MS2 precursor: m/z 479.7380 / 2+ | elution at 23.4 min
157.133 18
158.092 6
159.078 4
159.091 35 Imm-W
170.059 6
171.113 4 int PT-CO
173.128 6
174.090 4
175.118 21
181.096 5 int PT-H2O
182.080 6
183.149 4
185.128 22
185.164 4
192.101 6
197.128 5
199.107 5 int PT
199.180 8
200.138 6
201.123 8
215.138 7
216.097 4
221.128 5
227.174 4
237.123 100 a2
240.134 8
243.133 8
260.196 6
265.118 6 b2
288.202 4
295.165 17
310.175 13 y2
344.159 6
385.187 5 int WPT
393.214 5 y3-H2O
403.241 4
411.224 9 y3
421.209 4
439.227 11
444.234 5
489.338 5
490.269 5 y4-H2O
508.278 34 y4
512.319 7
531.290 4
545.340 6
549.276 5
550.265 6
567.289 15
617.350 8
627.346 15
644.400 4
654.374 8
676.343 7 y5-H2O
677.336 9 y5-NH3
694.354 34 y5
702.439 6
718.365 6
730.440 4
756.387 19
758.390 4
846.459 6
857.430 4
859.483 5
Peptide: TYWPTYK (confident)
Precursor error: +1.9 ppm | Measured neutral mass: 957.461 Da

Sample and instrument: The sample is from Nicotiana benthamiana. The sample: material: leaf; treatment: biotin labelling; time: 30 min; extract: streptavidin enrichment of biotinylated proteins. Proteins were digested with trypsin. These are HCD spectra acquired on Q Exactive.